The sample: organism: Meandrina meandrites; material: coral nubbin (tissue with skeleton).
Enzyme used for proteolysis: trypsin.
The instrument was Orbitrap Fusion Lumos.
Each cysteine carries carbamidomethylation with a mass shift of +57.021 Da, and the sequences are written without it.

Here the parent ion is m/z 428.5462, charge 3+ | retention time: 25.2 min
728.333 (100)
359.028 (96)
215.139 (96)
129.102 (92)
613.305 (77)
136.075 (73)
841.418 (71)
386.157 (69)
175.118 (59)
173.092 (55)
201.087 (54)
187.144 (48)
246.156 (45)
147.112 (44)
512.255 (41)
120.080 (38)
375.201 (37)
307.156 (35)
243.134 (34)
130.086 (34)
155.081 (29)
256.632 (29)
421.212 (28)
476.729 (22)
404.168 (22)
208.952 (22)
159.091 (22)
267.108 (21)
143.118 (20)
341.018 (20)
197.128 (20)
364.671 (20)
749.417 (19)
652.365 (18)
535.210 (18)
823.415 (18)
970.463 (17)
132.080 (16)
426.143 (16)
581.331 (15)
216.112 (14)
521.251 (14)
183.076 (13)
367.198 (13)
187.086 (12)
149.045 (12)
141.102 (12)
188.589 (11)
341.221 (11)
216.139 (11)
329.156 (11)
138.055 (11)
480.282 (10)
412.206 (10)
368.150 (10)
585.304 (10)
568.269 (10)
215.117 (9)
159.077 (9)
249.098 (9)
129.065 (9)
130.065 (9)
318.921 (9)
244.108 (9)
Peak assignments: 175.118 y1 +R, 246.156 y2 +A, 375.201 y3 +E, 512.255 y4 +H, 256.632 y4²⁺, 613.305 y5 +T, 307.156 y5²⁺, 728.333 y6 +N(deam), 364.671 y6²⁺, 841.418 y7 +L, 421.212 y7²⁺, 970.463 y8 +E, 521.251 y9²⁺ +A, 243.134 b2 +LE, 823.415 y7-H2O, 412.206 y7-H2O²⁺, 476.729 y8-H2O²⁺, 215.139 a2, 173.092 EA-CO internal, 183.076 EA-H2O internal, 201.087 EA internal, 249.098 HE-H2O internal, 267.108 HE internal, 216.139 a2 M+1
Best hit: LEAELN(deam)THEAR (confidence 0.99)
Molecular formula: C53H86N16O21 | Error: +1.1 ppm | Cleavages seen: 9 of 10